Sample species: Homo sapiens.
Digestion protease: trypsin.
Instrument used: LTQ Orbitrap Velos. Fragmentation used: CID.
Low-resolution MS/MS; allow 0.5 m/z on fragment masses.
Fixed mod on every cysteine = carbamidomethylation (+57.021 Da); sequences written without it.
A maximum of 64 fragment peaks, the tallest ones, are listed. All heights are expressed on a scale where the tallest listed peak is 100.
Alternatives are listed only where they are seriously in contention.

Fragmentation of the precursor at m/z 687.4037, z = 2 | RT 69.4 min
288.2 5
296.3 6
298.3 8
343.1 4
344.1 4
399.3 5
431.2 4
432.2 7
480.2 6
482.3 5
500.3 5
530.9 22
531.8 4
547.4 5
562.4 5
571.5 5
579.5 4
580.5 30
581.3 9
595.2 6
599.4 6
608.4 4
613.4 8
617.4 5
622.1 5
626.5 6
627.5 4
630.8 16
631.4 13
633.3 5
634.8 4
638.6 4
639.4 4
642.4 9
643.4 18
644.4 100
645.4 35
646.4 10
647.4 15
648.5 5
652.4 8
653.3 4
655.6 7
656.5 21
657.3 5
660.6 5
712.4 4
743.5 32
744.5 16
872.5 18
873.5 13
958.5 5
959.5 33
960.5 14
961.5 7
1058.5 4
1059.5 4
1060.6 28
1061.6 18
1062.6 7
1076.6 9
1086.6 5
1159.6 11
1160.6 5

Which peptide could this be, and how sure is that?
ITVTSEVPFSK(+4)R(+6), confident

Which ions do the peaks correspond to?
y4 at 547.4; y5 at 644.4; y6 at 743.5; y7 at 872.5; y8 at 959.5; y8++ at 480.2; y9 at 1060.6; y9++ at 530.9; y10 at 1159.6; y10++ at 580.5; y11++ at 630.8; b6 at 631.4; b6-H2O at 613.4; b7-H2O at 712.4; y5 iso1 at 645.4; y6 iso1 at 744.5; y7 iso1 at 873.5; y8 iso1 at 960.5; y10 iso1 at 1160.6